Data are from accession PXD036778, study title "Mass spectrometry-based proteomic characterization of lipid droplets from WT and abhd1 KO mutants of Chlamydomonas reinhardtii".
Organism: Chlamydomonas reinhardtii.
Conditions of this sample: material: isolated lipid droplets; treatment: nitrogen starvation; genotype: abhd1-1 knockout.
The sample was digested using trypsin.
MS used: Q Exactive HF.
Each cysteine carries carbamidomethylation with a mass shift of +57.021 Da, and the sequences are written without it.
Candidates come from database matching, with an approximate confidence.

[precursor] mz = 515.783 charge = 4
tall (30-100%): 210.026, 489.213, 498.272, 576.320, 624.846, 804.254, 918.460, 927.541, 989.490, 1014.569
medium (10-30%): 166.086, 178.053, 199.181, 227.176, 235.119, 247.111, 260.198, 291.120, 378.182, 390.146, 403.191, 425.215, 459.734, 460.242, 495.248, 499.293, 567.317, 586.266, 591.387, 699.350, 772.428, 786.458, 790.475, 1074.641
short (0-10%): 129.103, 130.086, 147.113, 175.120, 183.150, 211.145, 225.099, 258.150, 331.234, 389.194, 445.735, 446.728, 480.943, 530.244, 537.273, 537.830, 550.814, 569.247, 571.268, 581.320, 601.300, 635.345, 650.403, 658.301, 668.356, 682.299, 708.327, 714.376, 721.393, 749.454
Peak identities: 147.113 is y1 +K, 260.198 is y2 +L, 331.234 is y3 +A, 591.387 is y5 +FL, 927.541 is y8 +HAQ, 1014.569 is y9 +S, 576.320 is y10^2+ +H, 624.846 is y11^2+ +P, 786.458 is y14^2+ +PLL, 247.111 is b2 +VM(+15.99), 489.213 is b4 +NQ, 586.266 is b5 +P, 699.350 is b6 +L, 129.103 is y1-H2O, 130.086 is y1-NH3, 425.215 is b4-CH4SO, 183.150 is int. PL-CO, 199.181 is int. LL-CO, 211.145 is int. PL, 225.099 is int. HS, 227.176 is int. LL, 235.119 is int. PH, 390.146 is int. M(+15.99)NQ, 530.244 is int. PHSHA
Best hit: VM(+15.99)NQPLLPHSHAQFLALK (99%)
Elemental formula: C94H150N26O24S; Theoretical neutral mass: 2059.1037 Da; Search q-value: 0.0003; Order not shown by the fragments: V1-M2, N3-Q4, H11-Q13, F14-L15